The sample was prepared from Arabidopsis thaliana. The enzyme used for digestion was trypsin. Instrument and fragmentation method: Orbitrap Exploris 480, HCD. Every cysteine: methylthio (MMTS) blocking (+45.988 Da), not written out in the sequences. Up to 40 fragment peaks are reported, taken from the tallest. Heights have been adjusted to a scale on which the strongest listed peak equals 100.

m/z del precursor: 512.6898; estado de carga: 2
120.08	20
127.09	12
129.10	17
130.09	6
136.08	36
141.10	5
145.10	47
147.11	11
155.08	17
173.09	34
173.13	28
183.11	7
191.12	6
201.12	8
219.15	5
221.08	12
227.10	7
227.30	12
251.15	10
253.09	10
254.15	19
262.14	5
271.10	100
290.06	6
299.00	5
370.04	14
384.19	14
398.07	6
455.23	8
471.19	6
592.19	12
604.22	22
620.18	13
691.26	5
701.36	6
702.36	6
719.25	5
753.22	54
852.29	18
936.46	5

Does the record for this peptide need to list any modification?
No.

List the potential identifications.
#1 ATVCCALHD 99%

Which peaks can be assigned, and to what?
145.10 -> a2, 155.08 -> b2-H2O, 173.09 -> b2, 173.13 -> int TV-CO, 183.11 -> int TV-H2O, 201.12 -> int TV, 251.15 -> int LH, 253.09 -> y2-H2O, 254.15 -> b3-H2O, 271.10 -> y2, 299.00 -> int CC, 370.04 -> int CCA, 384.19 -> y3, 398.07 -> int VCC, 455.23 -> y4, 471.19 -> int CALH, 604.22 -> y5, 753.22 -> y6, 852.29 -> y7

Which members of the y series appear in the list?
y2, y3, y4, y5, y6 and y7.

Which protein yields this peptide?
Target of rapamycin complex subunit LST8-1 (LST8-1, Q9LV27), residues 297 to 305; number of other genes with the same peptide: 1.

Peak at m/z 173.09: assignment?
m/z 173.09 is identified as b2, representing the first 2 residues (AT), charge 1+.

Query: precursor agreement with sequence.
With a calculated m/z of 512.6896, the error comes to +0.4 ppm.